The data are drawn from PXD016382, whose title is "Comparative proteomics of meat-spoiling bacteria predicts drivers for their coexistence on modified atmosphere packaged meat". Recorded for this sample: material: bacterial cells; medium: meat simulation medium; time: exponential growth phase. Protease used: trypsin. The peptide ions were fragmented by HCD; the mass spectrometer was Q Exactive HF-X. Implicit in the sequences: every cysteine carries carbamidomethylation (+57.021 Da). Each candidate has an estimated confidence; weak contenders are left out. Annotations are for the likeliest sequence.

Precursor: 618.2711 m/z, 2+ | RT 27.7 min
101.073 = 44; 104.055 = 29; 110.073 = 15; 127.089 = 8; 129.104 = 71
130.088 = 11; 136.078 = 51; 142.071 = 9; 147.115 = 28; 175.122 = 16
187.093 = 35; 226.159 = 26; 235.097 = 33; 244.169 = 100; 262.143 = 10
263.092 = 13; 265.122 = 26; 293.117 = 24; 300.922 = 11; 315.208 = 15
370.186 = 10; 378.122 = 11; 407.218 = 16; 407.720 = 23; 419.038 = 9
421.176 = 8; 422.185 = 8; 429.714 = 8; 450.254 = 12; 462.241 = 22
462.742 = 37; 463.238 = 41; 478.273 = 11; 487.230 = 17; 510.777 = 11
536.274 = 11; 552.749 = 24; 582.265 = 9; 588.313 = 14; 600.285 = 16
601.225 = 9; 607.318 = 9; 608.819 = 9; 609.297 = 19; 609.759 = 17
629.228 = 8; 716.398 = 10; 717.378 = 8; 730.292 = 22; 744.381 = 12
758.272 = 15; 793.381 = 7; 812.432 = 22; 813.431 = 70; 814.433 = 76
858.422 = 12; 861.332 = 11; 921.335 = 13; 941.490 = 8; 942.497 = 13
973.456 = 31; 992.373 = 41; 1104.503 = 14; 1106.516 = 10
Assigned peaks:
y1: 147.115
y2: 244.169
y3: 315.208
y4: 478.273
y5: 607.318
y6: 744.381
y7: 858.422
y7++: 429.714
y8: 973.456
y8++: 487.230
y9: 1104.503
y9++: 552.749
b2: 263.092
b3: 378.122
b5: 629.228
b6: 758.272
b7: 921.335
b8: 992.373
y1-H2O: 129.104
y1-NH3: 130.088
y2-H2O: 226.159
a2: 235.097
p-NH3++: 609.759
M immonium: 104.055
H immonium: 110.073
Y immonium: 136.078
Match: MMDNHEYAPK [secure, 99%]
Formula: C52H78N14O17S2
Mass error: +13.4 ppm
Share of listed intensity explained: 47%
Bonds covered: 9 of 9
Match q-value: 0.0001
Organism: Brochothrix thermosphacta
Order taken from the database: none